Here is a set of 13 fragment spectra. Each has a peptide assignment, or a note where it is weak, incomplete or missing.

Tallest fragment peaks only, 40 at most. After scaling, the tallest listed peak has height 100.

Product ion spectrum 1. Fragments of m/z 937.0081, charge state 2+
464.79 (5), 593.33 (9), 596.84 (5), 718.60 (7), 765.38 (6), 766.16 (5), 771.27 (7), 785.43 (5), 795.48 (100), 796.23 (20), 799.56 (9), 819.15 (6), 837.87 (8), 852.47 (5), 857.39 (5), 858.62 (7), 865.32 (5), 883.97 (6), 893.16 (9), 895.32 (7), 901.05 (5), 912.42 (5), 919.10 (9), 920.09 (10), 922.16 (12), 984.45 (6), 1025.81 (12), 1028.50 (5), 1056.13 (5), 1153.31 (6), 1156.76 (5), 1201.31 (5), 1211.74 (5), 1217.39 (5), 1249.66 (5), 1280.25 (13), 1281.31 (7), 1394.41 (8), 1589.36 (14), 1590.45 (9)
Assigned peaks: no ion series assigned
Plausible peptides: no confident match

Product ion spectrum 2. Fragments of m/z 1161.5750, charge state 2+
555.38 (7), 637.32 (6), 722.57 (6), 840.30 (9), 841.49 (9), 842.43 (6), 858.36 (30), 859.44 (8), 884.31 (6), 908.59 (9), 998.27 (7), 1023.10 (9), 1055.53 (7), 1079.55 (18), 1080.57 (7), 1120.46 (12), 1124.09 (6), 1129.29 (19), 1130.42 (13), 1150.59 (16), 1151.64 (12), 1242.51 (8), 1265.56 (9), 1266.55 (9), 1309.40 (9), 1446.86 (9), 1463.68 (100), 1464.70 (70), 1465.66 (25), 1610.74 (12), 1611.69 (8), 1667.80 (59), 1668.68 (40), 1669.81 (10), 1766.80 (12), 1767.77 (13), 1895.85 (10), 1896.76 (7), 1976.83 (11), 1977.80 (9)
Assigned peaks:
mz,ion
555.38,b5
637.32,b6-NH3
722.57,y6
840.30,b8-H2O
841.49,b8-NH3
842.43,b8-NH3 isotope
858.36,b8
859.44,b8 isotope
884.31,y17++
908.59,y8
998.27,y19++
1079.55,y10
1080.57,y10 isotope
1150.59,y11
1151.64,y11 isotope
1242.51,b12
1265.56,y12
1266.55,y12 isotope
1463.68,y14
1464.70,y14 isotope
1610.74,y15
1611.69,y15 isotope
1667.80,y16
1668.68,y16 isotope
1766.80,y17
1767.77,y17 isotope
1895.85,y18
1896.76,y18 isotope
1976.83,b19
1977.80,b19 isotope
Plausible peptides:
* LVNVEVGM[Oxidation]PTDAGNGEYTIVAR via the M+1 peak (0.80)
* LVNVEVGM[Oxidation]PTDAGN[Deamidated]GEYTIVAR (0.20)
The extra dalton could be deamidation or an isotope peak.

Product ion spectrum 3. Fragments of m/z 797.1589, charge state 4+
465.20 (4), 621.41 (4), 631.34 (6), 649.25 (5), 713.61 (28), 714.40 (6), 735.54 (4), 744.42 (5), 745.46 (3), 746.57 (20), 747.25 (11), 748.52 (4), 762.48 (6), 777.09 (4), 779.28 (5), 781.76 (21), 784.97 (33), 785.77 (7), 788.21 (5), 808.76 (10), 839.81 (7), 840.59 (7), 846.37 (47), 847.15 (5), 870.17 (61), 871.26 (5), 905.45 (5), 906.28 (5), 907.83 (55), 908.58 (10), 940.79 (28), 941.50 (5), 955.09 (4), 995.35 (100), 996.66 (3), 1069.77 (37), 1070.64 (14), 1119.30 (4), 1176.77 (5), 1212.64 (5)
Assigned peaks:
mz,ion
465.20,b4
631.34,b6-H2O
649.25,b6
713.61,y18+++
735.54,y12++
744.42,b7-H2O
746.57,y19+++
762.48,b7
784.97,b15++ or y20+++
808.76,y21+++ or y13++
846.37,y22+++
870.17,y23+++
907.83,y24+++
940.79,y25+++
1069.77,y18++
1119.30,y19++
1176.77,y20++
Plausible peptides:
* TTYVLALADVPGTHEFLLMDDGKWQHVK via the M+1 peak (0.90)

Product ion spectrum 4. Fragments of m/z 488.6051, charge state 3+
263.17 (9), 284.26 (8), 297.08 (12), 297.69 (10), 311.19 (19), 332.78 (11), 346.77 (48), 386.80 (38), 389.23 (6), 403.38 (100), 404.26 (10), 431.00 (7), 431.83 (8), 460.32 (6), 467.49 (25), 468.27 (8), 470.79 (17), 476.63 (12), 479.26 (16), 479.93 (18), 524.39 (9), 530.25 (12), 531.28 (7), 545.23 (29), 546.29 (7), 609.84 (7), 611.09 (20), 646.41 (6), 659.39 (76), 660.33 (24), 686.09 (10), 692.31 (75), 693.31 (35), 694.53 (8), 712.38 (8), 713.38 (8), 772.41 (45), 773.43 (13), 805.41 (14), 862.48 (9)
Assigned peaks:
mz,ion
311.19,b5++
346.77,b6++
386.80,y7++
403.38,b7++
470.79,y9++
530.25,y5
609.84,b11++
659.39,y6 or b12++
692.31,b6
693.31,b6 isotope
772.41,y7
773.43,y7 isotope
805.41,b7
Plausible peptides:
* THVWPAIENGLVK (0.99)

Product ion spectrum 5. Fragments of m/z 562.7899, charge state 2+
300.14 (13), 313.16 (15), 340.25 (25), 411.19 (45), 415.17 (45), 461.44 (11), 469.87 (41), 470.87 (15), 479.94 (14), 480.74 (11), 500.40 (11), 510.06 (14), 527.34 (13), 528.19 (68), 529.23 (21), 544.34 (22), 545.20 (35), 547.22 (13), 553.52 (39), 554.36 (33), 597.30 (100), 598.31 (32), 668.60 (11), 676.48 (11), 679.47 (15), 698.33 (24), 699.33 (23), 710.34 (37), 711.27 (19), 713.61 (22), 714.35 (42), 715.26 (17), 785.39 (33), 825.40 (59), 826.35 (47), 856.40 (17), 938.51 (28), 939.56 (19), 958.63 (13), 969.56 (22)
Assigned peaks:
mz,ion
300.14,b3
340.25,y3
411.19,y4
415.17,b4
469.87,y8++
528.19,b5
529.23,b5 isotope
553.52,p-H2O++
597.30,y5
598.31,y5 isotope
710.34,y6
711.27,y6 isotope
714.35,b6
715.26,b6 isotope
785.39,b7
825.40,y7
856.40,b8
938.51,y8
939.56,y8 isotope
969.56,b9
Plausible peptides:
* DALDLWAAIH (0.99)

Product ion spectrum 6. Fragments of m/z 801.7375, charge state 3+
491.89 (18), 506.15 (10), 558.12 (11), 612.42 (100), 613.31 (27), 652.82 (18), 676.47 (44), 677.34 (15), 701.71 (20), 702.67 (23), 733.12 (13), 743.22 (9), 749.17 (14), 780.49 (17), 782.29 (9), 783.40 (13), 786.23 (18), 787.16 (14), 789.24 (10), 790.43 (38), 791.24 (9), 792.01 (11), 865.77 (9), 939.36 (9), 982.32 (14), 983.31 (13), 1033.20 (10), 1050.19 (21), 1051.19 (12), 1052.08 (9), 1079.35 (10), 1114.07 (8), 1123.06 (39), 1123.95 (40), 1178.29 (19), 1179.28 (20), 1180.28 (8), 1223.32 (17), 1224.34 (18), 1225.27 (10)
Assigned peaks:
mz,ion
491.89,y10++
558.12,y6
612.42,y13++
676.47,y14++
733.12,y15++
786.23,y8
790.43,y16++
939.36,b9
982.32,y10
1123.95,y22++
1223.32,y13
Plausible peptides:
* GVCSNFLCDLKPGSPVDITGPVGK (0.90)

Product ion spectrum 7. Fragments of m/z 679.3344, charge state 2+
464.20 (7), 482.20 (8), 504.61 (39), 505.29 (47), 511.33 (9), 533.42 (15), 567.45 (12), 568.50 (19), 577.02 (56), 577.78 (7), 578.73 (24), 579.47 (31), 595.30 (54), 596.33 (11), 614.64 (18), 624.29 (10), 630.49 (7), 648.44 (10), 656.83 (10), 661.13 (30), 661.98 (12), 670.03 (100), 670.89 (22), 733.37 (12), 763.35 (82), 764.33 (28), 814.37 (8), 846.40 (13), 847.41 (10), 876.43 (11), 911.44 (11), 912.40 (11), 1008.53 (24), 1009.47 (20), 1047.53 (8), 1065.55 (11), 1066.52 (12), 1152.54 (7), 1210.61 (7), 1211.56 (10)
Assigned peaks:
mz,ion
504.61,y9++
533.42,y10++
577.02,y11++
630.49,b7
670.03,p-H2O++
814.37,y7
846.40,b9-H2O
911.44,y8
1008.53,y9
1047.53,y10-H2O
1065.55,y10
1152.54,y11
1210.61,b12
Plausible peptides:
* GFSGPPSFSQFAK via the M+1 peak (0.99)

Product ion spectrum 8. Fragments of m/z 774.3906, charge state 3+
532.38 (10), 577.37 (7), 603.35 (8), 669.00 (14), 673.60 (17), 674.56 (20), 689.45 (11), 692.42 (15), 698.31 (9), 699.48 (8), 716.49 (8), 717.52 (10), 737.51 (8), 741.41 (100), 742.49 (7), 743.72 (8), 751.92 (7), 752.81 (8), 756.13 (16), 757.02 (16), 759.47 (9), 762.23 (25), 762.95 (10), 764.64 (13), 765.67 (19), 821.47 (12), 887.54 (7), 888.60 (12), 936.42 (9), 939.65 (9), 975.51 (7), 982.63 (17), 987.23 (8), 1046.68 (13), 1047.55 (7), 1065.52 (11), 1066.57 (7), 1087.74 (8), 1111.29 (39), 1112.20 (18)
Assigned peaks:
mz,ion
603.35,y5
669.00,y11++
698.31,y6-H2O
716.49,y6
717.52,y12++
741.41,b6-H2O
759.47,b6
888.60,b7
975.51,y8
Plausible peptides:
* TRPYLQQ[Deamidated]PDFVQMLNDVQK (0.60)
* TRPYLQ[Deamidated]QPDFVQMLNDVQK (0.10)
* something else (0.30)
The fragments leave the site open.

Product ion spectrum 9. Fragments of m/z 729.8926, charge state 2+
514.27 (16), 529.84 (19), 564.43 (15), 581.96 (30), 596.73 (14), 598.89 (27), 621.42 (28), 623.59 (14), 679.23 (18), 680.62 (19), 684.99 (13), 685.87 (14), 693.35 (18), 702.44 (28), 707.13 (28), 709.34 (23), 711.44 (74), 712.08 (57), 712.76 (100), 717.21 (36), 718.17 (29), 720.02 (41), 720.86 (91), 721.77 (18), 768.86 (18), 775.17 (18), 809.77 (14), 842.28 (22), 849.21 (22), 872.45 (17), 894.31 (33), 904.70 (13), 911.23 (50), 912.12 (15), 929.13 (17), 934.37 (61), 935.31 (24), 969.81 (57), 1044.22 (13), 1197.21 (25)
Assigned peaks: no ion series assigned
Plausible peptides: unidentified

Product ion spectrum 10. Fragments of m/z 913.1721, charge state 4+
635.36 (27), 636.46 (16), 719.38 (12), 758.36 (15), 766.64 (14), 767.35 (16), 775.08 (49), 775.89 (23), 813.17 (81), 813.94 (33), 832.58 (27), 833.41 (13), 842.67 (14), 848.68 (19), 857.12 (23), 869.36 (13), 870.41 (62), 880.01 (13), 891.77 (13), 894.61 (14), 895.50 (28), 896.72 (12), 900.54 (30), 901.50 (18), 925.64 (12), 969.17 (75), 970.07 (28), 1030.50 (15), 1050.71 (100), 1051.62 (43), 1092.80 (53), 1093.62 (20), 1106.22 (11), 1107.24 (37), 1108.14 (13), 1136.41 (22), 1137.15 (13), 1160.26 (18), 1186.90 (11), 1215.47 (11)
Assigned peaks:
mz,ion
635.36,y5
832.58,y14++
842.67,y22+++
857.12,b16++
869.36,y7-H2O
900.54,b17++
925.64,y15++
969.17,y16++
1050.71,y17++
1092.80,y28+++
1107.24,y18++
1136.41,y29+++
Plausible peptides:
* GNAMWNELHAPSGALYSWDPNSTYVHDPPFFK via the M+1 peak (0.70)
* GN[Deamidated]AMWNELHAPSGALYSWDPNSTYVHDPPFFK (0.10)
* GNAMWN[Deamidated]ELHAPSGALYSWDPNSTYVHDPPFFK (0.10)
The extra dalton could be deamidation or an isotope peak.

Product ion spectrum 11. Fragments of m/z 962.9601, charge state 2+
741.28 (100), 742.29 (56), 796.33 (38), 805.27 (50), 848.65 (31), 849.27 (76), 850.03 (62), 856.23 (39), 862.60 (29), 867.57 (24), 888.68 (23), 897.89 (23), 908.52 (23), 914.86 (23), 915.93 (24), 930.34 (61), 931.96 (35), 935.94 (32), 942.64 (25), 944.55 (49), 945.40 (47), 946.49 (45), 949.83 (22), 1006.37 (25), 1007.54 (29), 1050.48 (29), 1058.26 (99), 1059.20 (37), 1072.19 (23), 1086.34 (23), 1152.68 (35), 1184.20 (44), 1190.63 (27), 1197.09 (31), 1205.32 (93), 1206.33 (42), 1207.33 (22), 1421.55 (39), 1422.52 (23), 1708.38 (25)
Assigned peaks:
mz,ion
741.28,y7
742.29,y7 isotope
856.23,y8
1058.26,y10
1059.20,y10 isotope
1184.20,b12
1205.32,y11
1206.33,y11 isotope
1421.55,y13
1422.52,y13 isotope
Plausible peptides:
* TSGGNSSEFTTDPIDVVAK (0.85)
* something else (0.15)

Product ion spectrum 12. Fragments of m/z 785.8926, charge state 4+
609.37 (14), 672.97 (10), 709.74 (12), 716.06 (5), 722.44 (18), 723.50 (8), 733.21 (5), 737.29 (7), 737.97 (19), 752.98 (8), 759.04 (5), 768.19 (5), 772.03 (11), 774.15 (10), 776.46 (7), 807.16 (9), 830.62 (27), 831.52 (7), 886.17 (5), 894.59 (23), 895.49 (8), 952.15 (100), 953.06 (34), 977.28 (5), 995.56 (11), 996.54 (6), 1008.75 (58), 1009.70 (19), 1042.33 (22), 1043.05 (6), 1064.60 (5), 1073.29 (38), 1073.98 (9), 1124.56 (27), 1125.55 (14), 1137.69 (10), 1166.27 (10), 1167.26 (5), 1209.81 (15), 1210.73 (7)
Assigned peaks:
mz,ion
609.37,b6
672.97,y16+++
722.44,b7
723.50,b7 isotope
830.62,y13++
894.59,y14++
952.15,y15++
995.56,b10
996.54,b10 isotope
1008.75,y16++
1073.29,y17++
1124.56,b11
1125.55,b11 isotope
1137.69,y18++ or b20++
1166.27,y19++
1209.81,y20++
Plausible peptides:
* IPVADILSGEEIDQWYDLTDEHDKPIK via the M+1 peak (0.90)

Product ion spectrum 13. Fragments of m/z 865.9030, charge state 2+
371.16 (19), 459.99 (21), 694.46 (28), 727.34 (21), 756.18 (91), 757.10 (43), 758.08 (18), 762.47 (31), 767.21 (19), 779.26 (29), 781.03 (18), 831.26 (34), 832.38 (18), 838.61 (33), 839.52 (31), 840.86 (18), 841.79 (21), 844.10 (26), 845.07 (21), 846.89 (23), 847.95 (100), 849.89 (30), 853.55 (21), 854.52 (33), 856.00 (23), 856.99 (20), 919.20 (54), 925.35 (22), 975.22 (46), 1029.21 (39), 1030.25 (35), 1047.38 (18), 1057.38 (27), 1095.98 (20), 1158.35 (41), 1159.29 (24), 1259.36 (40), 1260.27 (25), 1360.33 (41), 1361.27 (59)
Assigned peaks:
mz,ion
371.16,b4
756.18,y6
757.10,y6 isotope
844.10,b8-H2O
975.22,b9
1029.21,y8
1158.35,y9
1159.29,y9 isotope
1259.36,y10
1260.27,y10 isotope
1360.33,y11
Plausible peptides:
* N[Deamidated]GVVTTEC[Carbamidomethyl]LPYFDSK (0.75)
* something else (0.25)

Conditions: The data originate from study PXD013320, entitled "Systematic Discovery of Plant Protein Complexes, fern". This sample is of Ceratopteris richardii origin. Proteolysis: trypsin. Acquired on Orbitrap Fusion. Expect fragment mass errors of up to 0.5 m/z.